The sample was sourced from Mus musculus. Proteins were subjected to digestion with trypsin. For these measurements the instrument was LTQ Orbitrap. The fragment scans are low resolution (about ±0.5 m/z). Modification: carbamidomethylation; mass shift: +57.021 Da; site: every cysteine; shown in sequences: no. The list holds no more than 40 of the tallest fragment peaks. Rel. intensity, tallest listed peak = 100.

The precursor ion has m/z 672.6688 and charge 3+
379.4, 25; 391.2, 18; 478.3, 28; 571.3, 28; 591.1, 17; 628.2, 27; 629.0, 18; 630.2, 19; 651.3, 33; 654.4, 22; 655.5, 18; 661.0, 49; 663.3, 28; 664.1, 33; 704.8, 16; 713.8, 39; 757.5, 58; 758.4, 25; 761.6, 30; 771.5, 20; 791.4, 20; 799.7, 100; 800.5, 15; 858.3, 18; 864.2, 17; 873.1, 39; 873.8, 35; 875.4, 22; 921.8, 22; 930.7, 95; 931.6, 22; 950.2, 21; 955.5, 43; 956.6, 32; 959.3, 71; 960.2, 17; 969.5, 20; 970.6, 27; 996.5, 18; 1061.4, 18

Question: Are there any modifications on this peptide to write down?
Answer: Yep: a heavy SILAC label on K19.

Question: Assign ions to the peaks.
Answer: 757.5: y7; 379.4: y7^2+; 955.5: y9 +PT; 478.3: y9^2+; 571.3: y10^2+ +W; 628.2: y11^2+ +N; 713.8: y13^2+ +AV; 799.7: y15^2+ +GD; 873.1: y16^2+ +F; 930.7: y17^2+ +D; 959.3: y18^2+ +G; 591.1: b6; 875.4: b9 +AVN; 1061.4: b10 +W; 630.2: b12^2+ +PT; 950.2: y18-18^2+; 391.2: a4; 864.2: b17^2+ or y16-18^2+; 758.4: y7 isotope; 956.6: y9 isotope

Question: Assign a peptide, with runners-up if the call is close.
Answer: VGDFGDAVNWPTPGEIAHK(+6) 99%

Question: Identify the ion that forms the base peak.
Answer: m/z 799.7 is labelled y15^2+, which refers to the last 15 residues (GDAVNWPTPGEIAHK), charge 2+.

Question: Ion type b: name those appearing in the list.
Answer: b6, b9, b10 and b12.

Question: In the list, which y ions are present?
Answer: y7, y9, y10, y11, y13, y15, y16, y17 and y18.

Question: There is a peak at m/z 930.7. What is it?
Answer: mz=930.7; ion=y17^2+; description=the last 17 residues (DFGDAVNWPTPGEIAHK), charge 2+